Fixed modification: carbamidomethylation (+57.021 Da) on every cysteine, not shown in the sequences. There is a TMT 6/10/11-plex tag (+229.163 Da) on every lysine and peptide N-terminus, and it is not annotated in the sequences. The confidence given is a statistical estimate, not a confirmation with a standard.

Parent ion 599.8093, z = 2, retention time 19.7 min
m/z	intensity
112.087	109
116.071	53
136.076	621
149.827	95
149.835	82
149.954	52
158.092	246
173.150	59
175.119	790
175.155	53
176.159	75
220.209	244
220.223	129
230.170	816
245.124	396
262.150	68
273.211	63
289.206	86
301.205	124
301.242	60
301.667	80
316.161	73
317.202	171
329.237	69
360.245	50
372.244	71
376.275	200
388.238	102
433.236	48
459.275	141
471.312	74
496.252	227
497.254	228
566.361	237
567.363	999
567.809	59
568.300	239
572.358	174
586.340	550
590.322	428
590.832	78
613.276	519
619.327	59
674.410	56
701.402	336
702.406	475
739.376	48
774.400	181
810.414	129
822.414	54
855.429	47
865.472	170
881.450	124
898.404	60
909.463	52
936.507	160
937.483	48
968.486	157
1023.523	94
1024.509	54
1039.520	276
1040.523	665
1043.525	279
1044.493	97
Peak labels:
| m/z | ion |
|---|---|
| 112.087 | immonium R-NH3 |
| 136.076 | immonium Y |
| 158.092 | y1-NH3 |
| 175.119 | y1 |
| 230.170 | whole tag |
| 245.124 | y2-NH3 |
| 262.150 | y2 |
| 273.211 | a1 |
| 301.205 | b1 |
| 372.244 | b2 |
| 471.312 | b3 |
| 586.340 | b4 |
| 613.276 | y5 |
| 774.400 | b6 |
| 898.404 | y8 |
Peptide: AAVDMGYSR
Confidence in the match: secure, 99%
Chemical formula: C48[13C]4H84N13[15N]O16S; Error: +2.1 ppm; Intensity explained: 37%; From protein: Protein translocase subunit SecD (secD, A0A6P1ZJF9); Protein positions: 458-466; Protein's organism: Oceanidesulfovibrio marinus; Order not shown by the fragments: M5-G6

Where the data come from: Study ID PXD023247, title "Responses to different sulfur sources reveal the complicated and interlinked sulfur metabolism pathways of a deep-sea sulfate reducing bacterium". Species of origin: Oceanidesulfovibrio marinus. Sample details: run type: fraction series; strain: CS1; material: cells. Peptides were produced with trypsin as the protease. Which instrument and fragmentation? Q Exactive Plus and HCD.